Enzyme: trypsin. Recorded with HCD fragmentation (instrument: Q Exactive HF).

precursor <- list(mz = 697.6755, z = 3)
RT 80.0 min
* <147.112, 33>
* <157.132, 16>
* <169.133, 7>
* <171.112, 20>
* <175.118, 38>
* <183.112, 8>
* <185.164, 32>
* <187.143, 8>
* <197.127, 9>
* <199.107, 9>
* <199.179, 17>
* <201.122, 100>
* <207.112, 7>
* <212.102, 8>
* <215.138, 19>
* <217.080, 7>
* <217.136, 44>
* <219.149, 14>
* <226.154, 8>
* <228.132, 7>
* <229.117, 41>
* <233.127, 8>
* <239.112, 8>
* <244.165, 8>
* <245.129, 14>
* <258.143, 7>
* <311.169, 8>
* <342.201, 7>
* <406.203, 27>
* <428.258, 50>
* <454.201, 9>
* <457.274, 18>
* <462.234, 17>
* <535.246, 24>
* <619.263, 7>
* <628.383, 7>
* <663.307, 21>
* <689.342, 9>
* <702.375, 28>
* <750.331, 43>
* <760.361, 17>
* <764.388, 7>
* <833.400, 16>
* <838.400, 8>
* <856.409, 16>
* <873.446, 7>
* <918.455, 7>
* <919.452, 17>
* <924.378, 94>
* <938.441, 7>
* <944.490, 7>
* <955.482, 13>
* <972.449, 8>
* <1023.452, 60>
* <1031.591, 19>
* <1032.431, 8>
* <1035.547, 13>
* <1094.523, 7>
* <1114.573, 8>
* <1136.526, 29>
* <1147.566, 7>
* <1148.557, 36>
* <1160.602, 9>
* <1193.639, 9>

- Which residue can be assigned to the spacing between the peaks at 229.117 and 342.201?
  The spacing comes out at 113.084. That corresponds to leucine or isoleucine (L/I), residue mass 113.084.

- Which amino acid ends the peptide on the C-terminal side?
  Arginine, R.

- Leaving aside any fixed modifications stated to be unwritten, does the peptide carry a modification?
  Yes, record propionamide on C12.

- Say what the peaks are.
  175.118  y1 +R
406.203  y4 +GSS
535.246  y5 +E
663.307  y6 +Q
750.331  y7 +S
924.378  y8 +C(pam)
1023.452  y9 +V
1136.526  y10 +L
229.117  b2 +DI
342.201  b3 +L
856.409  b8
955.482  b9 +V
838.400  b8-H2O
938.441  b9-NH3
201.122  a2
228.132  int QV

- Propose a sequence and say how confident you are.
  DILSNGQQVLVC(pam)SQEGSSR, confident, 99%

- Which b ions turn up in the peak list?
  b2, b3, b8 and b9.